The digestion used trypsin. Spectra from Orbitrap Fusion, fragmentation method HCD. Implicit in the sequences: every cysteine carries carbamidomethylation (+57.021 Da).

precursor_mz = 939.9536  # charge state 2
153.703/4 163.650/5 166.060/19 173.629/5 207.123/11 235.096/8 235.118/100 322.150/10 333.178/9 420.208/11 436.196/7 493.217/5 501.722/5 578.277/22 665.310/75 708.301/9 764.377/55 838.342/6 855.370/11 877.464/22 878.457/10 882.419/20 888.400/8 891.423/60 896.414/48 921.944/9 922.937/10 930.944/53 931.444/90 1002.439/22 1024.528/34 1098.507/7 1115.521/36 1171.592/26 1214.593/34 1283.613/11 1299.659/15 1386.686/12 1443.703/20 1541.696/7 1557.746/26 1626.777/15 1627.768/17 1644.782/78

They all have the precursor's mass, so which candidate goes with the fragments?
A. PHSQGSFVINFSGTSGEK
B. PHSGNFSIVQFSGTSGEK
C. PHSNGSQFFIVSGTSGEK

C, peptide PHSNGSQFFIVSGTSGEK.

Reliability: 99%
Explained peaks: 333.178 -> y3, 420.208 -> y4, 578.277 -> y6, 665.310 -> y7, 764.377 -> y8, 877.464 -> y9, 1024.528 -> y10, 1171.592 -> y11, 1299.659 -> y12, 1386.686 -> y13, 1443.703 -> y14, 1557.746 -> y15, 1644.782 -> y16, 891.423 -> y17++, 235.118 -> b2, 322.150 -> b3, 436.196 -> b4, 493.217 -> b5, 708.301 -> b7, 855.370 -> b8, 1002.439 -> b9, 501.722 -> b9++, 1115.521 -> b10, 1214.593 -> b11, 1626.777 -> y16-H2O, 1627.768 -> y16-NH3, 882.419 -> y17-H2O++, 838.342 -> b8-NH3, 1098.507 -> b10-NH3, 1283.613 -> b12-H2O, 207.123 -> a2, 930.944 -> prec-H2O++, 931.444 -> prec-NH3++